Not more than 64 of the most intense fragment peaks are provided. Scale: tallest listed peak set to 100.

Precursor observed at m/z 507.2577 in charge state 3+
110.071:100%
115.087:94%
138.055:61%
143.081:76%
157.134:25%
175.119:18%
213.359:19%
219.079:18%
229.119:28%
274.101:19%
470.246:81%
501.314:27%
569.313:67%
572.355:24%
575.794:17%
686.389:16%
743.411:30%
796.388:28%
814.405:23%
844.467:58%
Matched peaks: [(501.314, "y4+"), (572.355, "y5+ +A"), (686.389, "y6+ +N"), (743.411, "y7+ +G"), (844.467, "y8+ +T"), (143.081, "b2+ +AA"), (115.087, "a2+"), (274.101, "DSA internal")]
Peptide: AALDSAM[Oxidation]TGNAPTRK [fairly confident, 90%]
Elemental formula: C61H106N20O23S; Calculated mass: 1518.7460 Da; Mass error: +3.4 ppm; Backbone bonds with an ion: 6 of 14; Measured neutral mass: 1518.751 Da; Order taken from the database: L3-M7, P12-K15

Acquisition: Sample species: Microbacterium sp. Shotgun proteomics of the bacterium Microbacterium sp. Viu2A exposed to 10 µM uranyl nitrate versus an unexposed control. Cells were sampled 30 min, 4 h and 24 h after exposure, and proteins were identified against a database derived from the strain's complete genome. Proteins were proteolysed with trypsin. Acquisition was done on Q Exactive HF.